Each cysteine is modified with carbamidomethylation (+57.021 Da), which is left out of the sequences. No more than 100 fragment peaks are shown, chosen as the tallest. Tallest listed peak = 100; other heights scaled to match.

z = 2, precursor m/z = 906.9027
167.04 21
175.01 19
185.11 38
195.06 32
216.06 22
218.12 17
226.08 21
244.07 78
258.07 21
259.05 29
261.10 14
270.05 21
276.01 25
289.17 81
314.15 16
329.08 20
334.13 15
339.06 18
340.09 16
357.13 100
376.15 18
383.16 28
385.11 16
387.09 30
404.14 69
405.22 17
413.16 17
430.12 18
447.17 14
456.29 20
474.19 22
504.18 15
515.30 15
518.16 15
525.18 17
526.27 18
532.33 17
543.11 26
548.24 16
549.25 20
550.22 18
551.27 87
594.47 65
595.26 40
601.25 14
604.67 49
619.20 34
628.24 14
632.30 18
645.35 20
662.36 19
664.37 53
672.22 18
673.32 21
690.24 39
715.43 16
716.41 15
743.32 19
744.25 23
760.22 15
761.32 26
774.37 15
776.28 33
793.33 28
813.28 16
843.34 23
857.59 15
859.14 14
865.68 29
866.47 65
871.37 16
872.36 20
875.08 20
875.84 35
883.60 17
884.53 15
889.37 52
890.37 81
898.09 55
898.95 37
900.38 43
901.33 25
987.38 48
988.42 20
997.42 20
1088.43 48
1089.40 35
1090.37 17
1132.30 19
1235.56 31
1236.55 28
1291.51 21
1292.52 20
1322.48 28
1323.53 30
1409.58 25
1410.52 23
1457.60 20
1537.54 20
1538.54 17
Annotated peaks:
185.11 → y1
314.15 → y2
813.28 → y6
900.38 → y7
987.38 → y8
1088.43 → y9
1235.56 → y10
1322.48 → y11
1409.58 → y12
1537.54 → y13
276.01 → b2
404.14 → b3
167.04 → y1-H2O
258.07 → b2-H2O
259.05 → b2-NH3
387.09 → b3-NH3
474.19 → b4-NH3
376.15 → a3
898.09 → prec-H2O++
405.22 → b3 isotope
901.33 → y7 isotope
988.42 → y8 isotope
1089.40 → y9 isotope
1236.55 → y10 isotope
1410.52 → y12 isotope
1538.54 → y13 isotope
Hits:
- QM[+15.9949]QSSFTSSEQELER[+10.0083], 99%
Calculated mass: 1811.7871 Da
Precursor mass error: +2.1 ppm
Matched intensity: 27%
Protein match: Kinectin (KTN1, Q86UP2)
Protein positions: 1177-1191
Measured neutral mass: 1811.791 Da

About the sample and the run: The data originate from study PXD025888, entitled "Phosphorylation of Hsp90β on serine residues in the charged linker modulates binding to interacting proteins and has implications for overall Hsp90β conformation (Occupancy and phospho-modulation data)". Derived from Homo sapiens. The experiment used Orbitrap Fusion as its mass spectrometer. Fragment m/z values are accurate only to about 0.5.